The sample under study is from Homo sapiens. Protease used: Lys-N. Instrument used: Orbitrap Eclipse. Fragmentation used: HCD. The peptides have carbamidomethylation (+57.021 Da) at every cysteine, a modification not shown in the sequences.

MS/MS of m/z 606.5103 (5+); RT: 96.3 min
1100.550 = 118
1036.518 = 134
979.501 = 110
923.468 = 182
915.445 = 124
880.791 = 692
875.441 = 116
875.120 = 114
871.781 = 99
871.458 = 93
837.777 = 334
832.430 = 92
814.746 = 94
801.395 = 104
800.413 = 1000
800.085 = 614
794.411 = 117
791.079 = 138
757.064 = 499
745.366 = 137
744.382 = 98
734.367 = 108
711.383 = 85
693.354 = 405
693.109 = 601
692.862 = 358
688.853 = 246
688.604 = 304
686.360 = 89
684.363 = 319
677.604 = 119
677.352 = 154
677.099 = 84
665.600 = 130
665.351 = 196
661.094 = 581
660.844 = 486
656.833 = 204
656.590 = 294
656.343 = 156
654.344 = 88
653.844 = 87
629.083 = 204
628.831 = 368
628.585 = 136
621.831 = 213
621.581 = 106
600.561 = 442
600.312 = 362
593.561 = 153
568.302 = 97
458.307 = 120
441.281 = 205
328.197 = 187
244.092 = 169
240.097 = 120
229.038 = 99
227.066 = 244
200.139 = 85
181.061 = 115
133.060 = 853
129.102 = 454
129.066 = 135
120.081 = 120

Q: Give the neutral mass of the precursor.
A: The calculation (m/z − 1.00728) × 5 returns 3027.515 Da.

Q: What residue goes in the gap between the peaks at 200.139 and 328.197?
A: Gap: 128.058 | Match: glutamine (Q) | Residue mass: 128.059

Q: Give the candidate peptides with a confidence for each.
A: KAQLQDLNDRFASFIERVHELEQQN, probability 99%

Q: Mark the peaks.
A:
y1	133.060
b2	200.139
b3	328.197
b4	441.281
b6	684.363
b11 2+	665.351
b13 2+	744.382
b18 3+	711.383
b19 3+	757.064
b20 3+	800.085
b21 3+	837.777
b22 3+	880.791
b23 3+	923.468
y2-NH3	244.092
y11-H2O 2+	688.853
y15-NH3 2+	915.445
b11-H2O 2+	656.343
b11-NH3 2+	656.833
Imm-F	120.081
b20 3+ iso1	800.413

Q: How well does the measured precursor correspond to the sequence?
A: The m/z calculates to 606.5105, so the error is -0.4 ppm.